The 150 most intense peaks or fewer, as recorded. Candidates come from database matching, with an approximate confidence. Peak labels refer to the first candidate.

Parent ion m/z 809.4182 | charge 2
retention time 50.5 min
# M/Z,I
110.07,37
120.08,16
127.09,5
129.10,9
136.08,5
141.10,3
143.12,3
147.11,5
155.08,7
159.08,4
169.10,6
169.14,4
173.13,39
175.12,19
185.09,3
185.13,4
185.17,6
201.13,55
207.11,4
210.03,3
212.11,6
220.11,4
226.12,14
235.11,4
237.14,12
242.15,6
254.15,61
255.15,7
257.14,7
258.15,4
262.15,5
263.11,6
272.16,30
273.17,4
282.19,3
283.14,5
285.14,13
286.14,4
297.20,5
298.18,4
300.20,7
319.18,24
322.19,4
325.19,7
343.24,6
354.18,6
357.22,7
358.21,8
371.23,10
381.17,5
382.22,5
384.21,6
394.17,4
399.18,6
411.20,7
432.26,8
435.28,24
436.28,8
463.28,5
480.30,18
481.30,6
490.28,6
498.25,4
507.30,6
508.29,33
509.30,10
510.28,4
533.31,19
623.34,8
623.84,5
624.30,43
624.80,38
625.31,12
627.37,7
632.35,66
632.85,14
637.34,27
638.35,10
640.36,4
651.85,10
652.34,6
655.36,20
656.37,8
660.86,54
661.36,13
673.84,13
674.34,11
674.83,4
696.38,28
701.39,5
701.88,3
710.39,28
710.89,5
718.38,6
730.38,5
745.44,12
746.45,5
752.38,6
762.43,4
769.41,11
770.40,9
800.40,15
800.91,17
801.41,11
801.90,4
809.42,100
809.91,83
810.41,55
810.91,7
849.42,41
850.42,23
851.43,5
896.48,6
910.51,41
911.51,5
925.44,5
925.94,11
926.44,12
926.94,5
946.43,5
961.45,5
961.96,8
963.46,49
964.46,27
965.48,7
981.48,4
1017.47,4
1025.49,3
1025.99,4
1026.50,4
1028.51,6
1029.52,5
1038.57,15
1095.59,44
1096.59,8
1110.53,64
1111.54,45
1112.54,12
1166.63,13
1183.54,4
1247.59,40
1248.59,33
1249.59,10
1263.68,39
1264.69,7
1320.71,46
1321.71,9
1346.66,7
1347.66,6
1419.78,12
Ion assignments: immonium H 110.07, immonium F 120.08, b2 159.08, y1 175.12, internal NP 212.11, internal VH 237.14, b3-H2O 254.15, internal HF-CO 257.14, b3 272.16, b3 iso1 273.17, internal HF 285.14, internal HF iso1 286.14, y2 322.19, a4 343.24, b4 371.23, internal VHF 384.21, internal HFN 399.18, y3 435.28, y3 iso1 436.28, a5 480.30, a5 iso1 481.30, b5-H2O 490.28, internal VHFN 498.25, b5 508.29, b5 iso1 509.30, y10²⁺ 624.30, y10²⁺ iso1 624.80, y10²⁺ iso2 625.31, y5 637.34, y5 iso1 638.35, b6 655.36, b6 iso1 656.37, y11²⁺ 673.84, y11²⁺ iso1 674.34, y11²⁺ iso2 674.83, y12²⁺ 730.38, b7-NH3 752.38, b7 769.41, precursor-NH3²⁺ 800.91, precursor-NH3²⁺ iso1 801.41, y7 849.42, y7 iso1 850.42, y7 iso2 851.43, y8 963.46, y8 iso1 964.46, y8 iso2 965.48, b9 981.48, y9 1110.53, y9 iso1 1111.54, y9 iso2 1112.54, y10 1247.59, y10 iso1 1248.59, y10 iso2 1249.59, y11 1346.66, y11 iso1 1347.66
Possible peptides:
* GTIVHFNPDSDIFR: confident
Chemical formula: C73H108N20O22

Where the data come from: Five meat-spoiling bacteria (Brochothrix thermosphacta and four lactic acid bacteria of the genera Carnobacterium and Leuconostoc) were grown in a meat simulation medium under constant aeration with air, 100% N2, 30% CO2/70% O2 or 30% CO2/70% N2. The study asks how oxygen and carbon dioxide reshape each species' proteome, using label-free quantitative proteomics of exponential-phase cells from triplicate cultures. Sample details: material: bacterial cells; medium: meat simulation medium; time: exponential growth phase. Protease for the digest: trypsin. Acquisition details: instrument Q Exactive HF-X, fragmentation HCD.